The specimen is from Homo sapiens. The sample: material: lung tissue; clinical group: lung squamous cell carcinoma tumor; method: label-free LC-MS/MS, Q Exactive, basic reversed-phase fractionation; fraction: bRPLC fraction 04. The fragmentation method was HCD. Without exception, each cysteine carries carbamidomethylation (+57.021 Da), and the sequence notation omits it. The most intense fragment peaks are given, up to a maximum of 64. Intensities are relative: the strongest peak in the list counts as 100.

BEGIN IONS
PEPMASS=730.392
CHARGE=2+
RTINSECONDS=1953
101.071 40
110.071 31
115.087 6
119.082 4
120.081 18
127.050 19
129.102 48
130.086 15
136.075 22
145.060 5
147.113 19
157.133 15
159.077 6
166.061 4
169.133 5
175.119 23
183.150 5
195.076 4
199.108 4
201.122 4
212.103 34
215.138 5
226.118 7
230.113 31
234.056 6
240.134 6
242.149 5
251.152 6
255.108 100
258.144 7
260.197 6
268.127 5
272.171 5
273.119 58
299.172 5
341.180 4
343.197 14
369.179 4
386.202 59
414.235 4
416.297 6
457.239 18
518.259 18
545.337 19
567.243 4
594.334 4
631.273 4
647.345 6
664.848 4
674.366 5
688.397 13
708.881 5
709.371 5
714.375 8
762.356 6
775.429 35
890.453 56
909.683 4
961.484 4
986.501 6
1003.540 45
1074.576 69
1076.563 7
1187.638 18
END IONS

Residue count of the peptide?
12 amino acid residues.

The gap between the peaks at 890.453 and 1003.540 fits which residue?
Between the peaks lies a gap of 113.087, matching leucine or isoleucine (L/I), for which the residue mass is 113.084.

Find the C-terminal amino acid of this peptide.
It is lysine (K).

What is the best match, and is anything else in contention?
(+43.01)-TQLAIDTEERLK
Confidence: 0.99

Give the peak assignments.
147.113: y1; 260.197: y2; 416.297: y3; 545.337: y4; 775.429: y6; 890.453: y7; 1003.540: y8; 1074.576: y9; 594.334: y10^2+; 145.060: b1; 273.119: b2; 386.202: b3; 457.239: b4; 129.102: y1-18; 130.086: y1-17; 255.108: b2-18; 369.179: b3-17; 242.149: int. QL; 101.071: immonium Q

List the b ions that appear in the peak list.
b1, b2, b3 and b4.

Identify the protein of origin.
Eukaryotic translation initiation factor 4 gamma 1 (EIF4G1, Q04637), residues 784 to 795.

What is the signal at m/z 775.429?
m/z 775.429: y6, the last 6 residues (TEERLK), charge 1+.